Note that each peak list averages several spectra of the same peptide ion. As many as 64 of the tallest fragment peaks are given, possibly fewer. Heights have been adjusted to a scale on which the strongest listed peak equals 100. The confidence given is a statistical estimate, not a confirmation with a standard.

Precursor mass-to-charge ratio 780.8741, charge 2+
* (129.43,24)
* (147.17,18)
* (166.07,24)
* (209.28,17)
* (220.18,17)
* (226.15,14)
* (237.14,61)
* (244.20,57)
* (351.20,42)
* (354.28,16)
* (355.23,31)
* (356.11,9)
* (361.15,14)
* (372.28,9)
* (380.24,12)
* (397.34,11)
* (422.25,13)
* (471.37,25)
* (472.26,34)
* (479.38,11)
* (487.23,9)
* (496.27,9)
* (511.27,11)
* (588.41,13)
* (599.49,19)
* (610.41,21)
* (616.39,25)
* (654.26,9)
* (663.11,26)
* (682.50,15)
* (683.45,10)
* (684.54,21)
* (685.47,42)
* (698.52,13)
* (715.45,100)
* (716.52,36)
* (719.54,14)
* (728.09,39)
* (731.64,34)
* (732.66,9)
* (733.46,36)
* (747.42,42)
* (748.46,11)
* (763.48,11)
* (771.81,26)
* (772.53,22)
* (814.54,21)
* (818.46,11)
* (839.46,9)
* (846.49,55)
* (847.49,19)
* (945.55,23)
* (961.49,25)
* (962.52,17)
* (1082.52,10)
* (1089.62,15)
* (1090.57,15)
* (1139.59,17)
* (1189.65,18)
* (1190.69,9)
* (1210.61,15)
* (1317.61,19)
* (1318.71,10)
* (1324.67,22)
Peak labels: y6 = 715.45, b2 = 237.14, y2 = 244.20, b8 = 846.49, b7 = 747.42, b3 = 351.20, y6 13C = 716.52, y13++ = 731.64, b9++ = 472.26, y3-NH3 = 355.23, parent-H2O++ = 771.81, y12++ = 663.11, b6 = 616.39, y8 = 945.55, y12 = 1324.67, y7 = 814.54, b12 = 1317.61, b8 13C = 847.49, b11 = 1189.65, y1 = 147.17, y10 = 1139.59, a2 = 209.28, y3-H2O = 354.28, y11 = 1210.61, y2-H2O = 226.15, a6 = 588.41, b4 = 422.25, b7 13C = 748.46, b5 = 479.38, a8 = 818.46, y9 = 1082.52, b12 13C = 1318.71, y4 = 487.23, y3 = 372.28, b11 13C = 1190.69, y3-NH3 13C = 356.11
Best match: VHNAGHMVPMDQPK
Probability: 99%
Chemical formula: C66H105N21O19S2 | Monoisotopic mass: 1559.7337 Da | Explained intensity: 64% | Bonds covered: 13 of 13 | Residues whose order the peaks leave open: none

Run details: In terms of species, the sample is from Zea mays. For these spectra the fragmentation method was HCD. Expect fragment mass errors of up to 0.5 m/z.